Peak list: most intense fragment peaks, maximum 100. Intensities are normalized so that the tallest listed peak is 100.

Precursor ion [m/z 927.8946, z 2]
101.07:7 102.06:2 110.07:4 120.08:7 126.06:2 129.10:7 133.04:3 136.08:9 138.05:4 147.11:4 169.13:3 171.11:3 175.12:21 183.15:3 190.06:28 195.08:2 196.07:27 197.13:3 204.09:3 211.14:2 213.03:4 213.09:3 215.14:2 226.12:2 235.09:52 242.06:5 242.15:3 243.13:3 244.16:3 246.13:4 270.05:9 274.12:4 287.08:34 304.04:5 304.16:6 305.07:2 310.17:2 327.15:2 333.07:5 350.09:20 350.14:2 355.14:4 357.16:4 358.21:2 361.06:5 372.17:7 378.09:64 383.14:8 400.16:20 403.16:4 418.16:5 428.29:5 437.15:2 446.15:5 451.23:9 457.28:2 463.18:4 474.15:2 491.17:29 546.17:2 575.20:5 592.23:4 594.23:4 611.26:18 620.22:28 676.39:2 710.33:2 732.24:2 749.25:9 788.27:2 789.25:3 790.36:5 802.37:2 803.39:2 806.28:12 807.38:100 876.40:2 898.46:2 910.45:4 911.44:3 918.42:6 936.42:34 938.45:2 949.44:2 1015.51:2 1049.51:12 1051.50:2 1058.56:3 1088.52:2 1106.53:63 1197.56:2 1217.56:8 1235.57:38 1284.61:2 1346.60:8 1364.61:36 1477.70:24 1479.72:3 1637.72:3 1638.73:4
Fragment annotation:
m/z 175.12: y1+
m/z 304.16: y2+
m/z 451.23: y3+
m/z 611.26: y4+
m/z 710.33: y5+
m/z 807.38: y6+
m/z 936.42: y7+
m/z 1049.51: y8+
m/z 1106.53: y9+
m/z 1235.57: y10+
m/z 1364.61: y11+
m/z 1477.70: y12+
m/z 1637.72: y13+
m/z 378.09: b2+
m/z 491.17: b3+
m/z 620.22: b4+
m/z 749.25: b5+
m/z 806.28: b6+
m/z 594.23: y4-NH3+
m/z 790.36: y6-NH3+
m/z 918.42: y7-H2O+
m/z 1088.52: y9-H2O+
m/z 1217.56: y10-H2O+
m/z 1346.60: y11-H2O+
m/z 788.27: b6-H2O+
m/z 190.06: a1+
m/z 350.09: a2+
m/z 463.18: a3+
m/z 169.13: int(PV-CO)
m/z 171.11: int(GL)
m/z 197.13: int(PV)
m/z 215.14: int(LE-CO)
m/z 243.13: int(LE)
m/z 246.13: int(C(cam)L-CO)
m/z 274.12: int(C(cam)L)
m/z 357.16: int(PVC(cam))
m/z 403.16: int(C(cam)LE)
m/z 437.15: int(C(cam)FE)
m/z 102.06: immonium E
m/z 120.08: immonium F
m/z 133.04: immonium C(cam)
m/z 1638.73: y13+ iso1
Peptide: (cam)-C(cam)C(cam)LEEGLEPVC(cam)FER
Confidence: strong
Other possibilities: nothing close
Error: +0.0 ppm
Protein's organism: Mus musculus

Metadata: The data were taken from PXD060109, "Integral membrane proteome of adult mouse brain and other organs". The sample derives from Mus musculus. Experimental condition: genotype: wild type; material: bladder; extract: integral membrane fraction (carbonate-extracted); time: adult. The peptides come from proteins digested with trypsin.